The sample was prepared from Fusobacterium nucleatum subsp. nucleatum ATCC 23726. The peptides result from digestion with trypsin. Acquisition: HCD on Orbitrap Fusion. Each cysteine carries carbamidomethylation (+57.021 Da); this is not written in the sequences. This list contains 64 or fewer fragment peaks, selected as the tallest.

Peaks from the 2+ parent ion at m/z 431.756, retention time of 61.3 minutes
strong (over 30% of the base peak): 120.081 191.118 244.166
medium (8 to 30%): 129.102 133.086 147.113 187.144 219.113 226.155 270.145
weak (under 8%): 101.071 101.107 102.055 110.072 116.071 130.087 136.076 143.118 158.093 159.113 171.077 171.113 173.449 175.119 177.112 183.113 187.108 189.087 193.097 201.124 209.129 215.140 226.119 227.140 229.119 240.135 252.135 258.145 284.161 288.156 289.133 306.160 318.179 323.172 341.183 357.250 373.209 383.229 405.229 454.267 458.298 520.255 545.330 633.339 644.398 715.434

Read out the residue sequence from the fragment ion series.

Precursor neutral mass is 861.497 Da (m/z 431.756, charge state 2+).

y ladder (C-terminus first), start = water + proton (19.018):
y1 147.113: +128.095 = K
y2 244.166: +97.053 = P
y3 357.250: +113.084 = L/I
y4 458.298: +101.048 = T
y5 545.330: +87.032 = S
y6 644.398: +99.068 = V
y7 715.434: +71.036 = A
Remainder from the last y ion to MH+: 147.07 = F

From the N-terminus, the b series, with one proton (1.007) as its origin:
b2 219.113: +218.106 = a gap that fits A + F (order open)
b3 318.179: +99.066 = V

The spectrum is assigned to FAVSTLPK, calculated mass 861.496 Da. Telling L from I takes more than these masses.

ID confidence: 0.99
Annotation: 101.107 = imm. K, 120.081 = imm. F, 129.102 = y1-H2O, 130.087 = y1-NH3, 143.118 = int. AV-CO, 147.113 = y1, 159.113 = int. VS-CO, 171.077 = int. ST-H2O, 171.113 = int. AV, 187.108 = int. VS, 187.144 = int. TL-CO, 189.087 = int. ST, 191.118 = a2, 215.140 = int. TL, 219.113 = b2, 226.155 = y2-H2O, 227.140 = y2-NH3, 240.135 = int. AVS-H2O, 244.166 = y2, 258.145 = int. AVS, 270.145 = int. VST-H2O, 288.156 = int. VST, 318.179 = b3, 357.250 = y3, 458.298 = y4, 545.330 = y5, 644.398 = y6, 715.434 = y7